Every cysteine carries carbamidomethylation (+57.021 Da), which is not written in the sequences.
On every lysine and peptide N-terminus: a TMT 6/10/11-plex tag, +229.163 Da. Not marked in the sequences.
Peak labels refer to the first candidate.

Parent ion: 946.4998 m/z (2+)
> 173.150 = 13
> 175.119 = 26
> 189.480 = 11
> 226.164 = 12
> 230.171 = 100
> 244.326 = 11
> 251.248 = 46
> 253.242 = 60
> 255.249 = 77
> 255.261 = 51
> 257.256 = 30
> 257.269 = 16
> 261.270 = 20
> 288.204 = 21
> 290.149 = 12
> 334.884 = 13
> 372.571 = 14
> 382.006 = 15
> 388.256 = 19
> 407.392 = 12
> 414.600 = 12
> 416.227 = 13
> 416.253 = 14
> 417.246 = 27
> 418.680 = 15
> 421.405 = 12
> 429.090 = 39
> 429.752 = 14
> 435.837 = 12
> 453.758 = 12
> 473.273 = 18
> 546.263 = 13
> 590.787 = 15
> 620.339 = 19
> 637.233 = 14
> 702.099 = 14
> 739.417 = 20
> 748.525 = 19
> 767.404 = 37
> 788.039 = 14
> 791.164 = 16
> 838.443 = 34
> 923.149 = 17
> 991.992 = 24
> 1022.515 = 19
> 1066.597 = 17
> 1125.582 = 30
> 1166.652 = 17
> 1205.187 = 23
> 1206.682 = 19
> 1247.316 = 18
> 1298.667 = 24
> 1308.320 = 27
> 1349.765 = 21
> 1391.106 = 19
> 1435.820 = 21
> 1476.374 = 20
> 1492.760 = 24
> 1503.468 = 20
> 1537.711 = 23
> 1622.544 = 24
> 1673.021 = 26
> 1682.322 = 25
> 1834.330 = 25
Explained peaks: 230.17 tag ion, 767.40 b4, 838.44 b5, 1125.58 y11, 417.25 y3, 175.12 y1, 288.20 y2, 739.42 a4, 1022.52 b7, 620.34 b3, 388.26 a1, 473.27 b2, 416.25 b1
Peptide call: WGFFAPSGPALDEIR, probability 99%
Chemical formula: C87[13C]4H131N20[15N]O23
Calculated monoisotopic mass: 1890.9831 Da
Precursor mass error: +1.0 ppm
Intensity explained: 26%
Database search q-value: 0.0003
Taxon: Cyprinodon variegatus
Observed mass: 1890.985 Da
Order not fixed by the main ion series: P6-S7, G8-D12

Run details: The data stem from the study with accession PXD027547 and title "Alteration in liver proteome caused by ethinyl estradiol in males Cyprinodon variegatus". organism=Cyprinodon variegatus. Sample details: run type: fraction series; material: liver; sex: male; TMT mix: 5 ethinyl estradiol 100 ng/L pools and 5 solvent control (DMSO) pools; time: 7 days exposure. Proteins were proteolysed with trypsin. Which instrument? LTQ Orbitrap Elite.